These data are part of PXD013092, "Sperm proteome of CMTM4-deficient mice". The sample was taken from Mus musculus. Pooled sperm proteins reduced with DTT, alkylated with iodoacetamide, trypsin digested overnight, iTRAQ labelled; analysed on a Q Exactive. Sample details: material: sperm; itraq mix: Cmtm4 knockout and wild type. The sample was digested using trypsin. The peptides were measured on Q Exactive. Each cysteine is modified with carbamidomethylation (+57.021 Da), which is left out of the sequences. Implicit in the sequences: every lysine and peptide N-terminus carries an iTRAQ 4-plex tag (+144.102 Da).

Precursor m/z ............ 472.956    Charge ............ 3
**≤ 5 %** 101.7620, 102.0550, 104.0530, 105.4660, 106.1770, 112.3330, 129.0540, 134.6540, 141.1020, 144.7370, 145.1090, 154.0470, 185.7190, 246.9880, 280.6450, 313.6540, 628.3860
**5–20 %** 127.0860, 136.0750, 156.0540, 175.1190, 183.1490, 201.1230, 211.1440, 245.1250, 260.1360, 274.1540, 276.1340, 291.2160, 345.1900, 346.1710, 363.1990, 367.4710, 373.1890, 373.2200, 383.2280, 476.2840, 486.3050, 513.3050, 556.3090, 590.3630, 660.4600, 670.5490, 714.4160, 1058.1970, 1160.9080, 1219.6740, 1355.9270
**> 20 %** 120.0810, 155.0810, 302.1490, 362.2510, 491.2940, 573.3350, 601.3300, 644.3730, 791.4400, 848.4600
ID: DLLDLLVEAK, secure
Modified residues: only the fixed ones
Bonds covered: 9 of 9
Precursor neutral mass: 1415.846 Da
Residues whose order the peaks leave open: none
Labelled peaks:
- 573.3350: y4-17
- 601.3300: b4
- 362.2510: y2
- 491.2940: y3
- 291.2160: y1
- 714.4160: b5
- 590.3630: y4
- 373.2200: b2
- 260.1360: b1
- 486.3050: b3
- 145.1090: tag ion
- 102.0550: Imm-E